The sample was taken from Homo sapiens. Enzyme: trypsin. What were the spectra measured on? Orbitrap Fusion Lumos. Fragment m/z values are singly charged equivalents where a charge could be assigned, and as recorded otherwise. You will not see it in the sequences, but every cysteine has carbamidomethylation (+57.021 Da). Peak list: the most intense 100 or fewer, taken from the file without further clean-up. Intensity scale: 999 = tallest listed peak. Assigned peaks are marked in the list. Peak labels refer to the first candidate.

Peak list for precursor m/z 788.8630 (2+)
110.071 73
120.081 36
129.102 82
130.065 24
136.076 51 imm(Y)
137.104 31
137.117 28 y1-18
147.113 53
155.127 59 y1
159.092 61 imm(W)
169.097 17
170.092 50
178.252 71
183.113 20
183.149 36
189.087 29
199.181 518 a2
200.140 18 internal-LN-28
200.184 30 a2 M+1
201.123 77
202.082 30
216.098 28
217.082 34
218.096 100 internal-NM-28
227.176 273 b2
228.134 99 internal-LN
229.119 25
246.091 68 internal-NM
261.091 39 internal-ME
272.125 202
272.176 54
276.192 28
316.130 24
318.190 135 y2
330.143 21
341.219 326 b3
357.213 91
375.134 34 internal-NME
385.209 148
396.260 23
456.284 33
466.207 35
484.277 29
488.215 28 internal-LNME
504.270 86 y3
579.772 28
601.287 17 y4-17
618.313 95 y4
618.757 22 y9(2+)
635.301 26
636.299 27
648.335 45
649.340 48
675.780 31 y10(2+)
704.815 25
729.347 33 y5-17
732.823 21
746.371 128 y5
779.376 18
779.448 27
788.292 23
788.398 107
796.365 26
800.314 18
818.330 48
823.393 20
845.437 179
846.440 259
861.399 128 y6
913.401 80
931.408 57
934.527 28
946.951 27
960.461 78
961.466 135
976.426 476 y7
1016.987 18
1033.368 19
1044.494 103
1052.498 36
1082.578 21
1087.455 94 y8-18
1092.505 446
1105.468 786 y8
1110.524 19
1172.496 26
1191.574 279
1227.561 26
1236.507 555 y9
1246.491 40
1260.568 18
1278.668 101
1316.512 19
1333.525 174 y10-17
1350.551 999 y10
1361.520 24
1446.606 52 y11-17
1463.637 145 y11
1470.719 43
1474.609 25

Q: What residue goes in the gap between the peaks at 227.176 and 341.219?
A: The distance between the peaks is 114.043, which fits the residue mass of asparagine (N), 114.043.

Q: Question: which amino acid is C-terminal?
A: K, lysine.

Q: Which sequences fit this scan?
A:
#1 ILNMEDDQNWYK[+8.0142], 99%

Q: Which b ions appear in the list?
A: b2 and b3.

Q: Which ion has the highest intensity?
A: m/z 1350.551 is due to y10, that is, the last 10 residues (NMEDDQNWYK), charge 1+.

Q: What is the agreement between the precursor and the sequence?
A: Since the calculated m/z is 788.8632, the error works out to -0.3 ppm.

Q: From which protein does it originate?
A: GRB2-related adapter protein-like (GRAPL, Q8TC17), residues 27 to 38 (shared; other genes: 1).